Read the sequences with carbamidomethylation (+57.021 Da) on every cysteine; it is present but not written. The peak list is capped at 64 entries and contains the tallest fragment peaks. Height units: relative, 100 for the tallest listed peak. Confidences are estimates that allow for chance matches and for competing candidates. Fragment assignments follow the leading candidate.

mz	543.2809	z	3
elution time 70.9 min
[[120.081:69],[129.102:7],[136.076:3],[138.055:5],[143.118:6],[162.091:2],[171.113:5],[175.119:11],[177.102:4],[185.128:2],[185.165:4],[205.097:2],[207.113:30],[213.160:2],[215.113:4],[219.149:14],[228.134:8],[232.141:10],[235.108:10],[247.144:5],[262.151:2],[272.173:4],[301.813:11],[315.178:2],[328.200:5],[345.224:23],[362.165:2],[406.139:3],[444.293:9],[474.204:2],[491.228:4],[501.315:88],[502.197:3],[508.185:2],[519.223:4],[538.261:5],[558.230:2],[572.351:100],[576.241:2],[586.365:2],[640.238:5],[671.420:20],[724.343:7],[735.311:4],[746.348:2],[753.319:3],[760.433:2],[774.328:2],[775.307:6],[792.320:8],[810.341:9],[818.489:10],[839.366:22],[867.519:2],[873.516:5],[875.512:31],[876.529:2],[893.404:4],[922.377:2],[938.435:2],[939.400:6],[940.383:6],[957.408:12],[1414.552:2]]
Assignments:
175.119: y1
232.141: y2
345.224: y3
444.293: y4
501.315: y5
572.351: y6
671.420: y7
818.489: y8
875.512: y9
235.108: b2
640.238: b6
753.319: b7
810.341: b8
957.408: b9
215.113: y2-NH3
328.200: y3-NH3
508.185: b5-H2O
576.241: b6-CH4SO
735.311: b7-H2O
746.348: b8-CH4SO
939.400: b9-H2O
940.383: b9-NH3
207.113: a2
143.118: IG-CO internal
171.113: IG internal
177.102: GF-CO internal
185.165: VI-CO internal
205.097: GF internal
213.160: VI internal
219.149: FV-CO internal
228.134: NI internal
247.144: FV internal
406.139: SGM[Oxidation]N internal
120.081: immonium F
Rank 1: SFSGM[Oxidation]NIGFVAGVIGR (99%)
PTMs: oxidation on M5
Theoretical neutral mass: 1626.8188 Da
Precursor mass error: +1.3 ppm
Share of listed intensity explained: 80%
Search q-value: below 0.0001
Neutral mass: 1626.821 Da
Residues whose order the peaks leave open: S1-F2, S3-N6

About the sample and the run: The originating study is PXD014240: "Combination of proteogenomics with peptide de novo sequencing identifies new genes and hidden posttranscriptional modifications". Sample origin: Sordaria macrospora. Conditions of this sample: strain: R19027 (wild type); genotype: wild type; genome: PRJNA391581; material: mycelium; time: 7 days; medium: BMM liquid medium; method: trypsin digestion, pH 8. The peptides result from digestion with trypsin.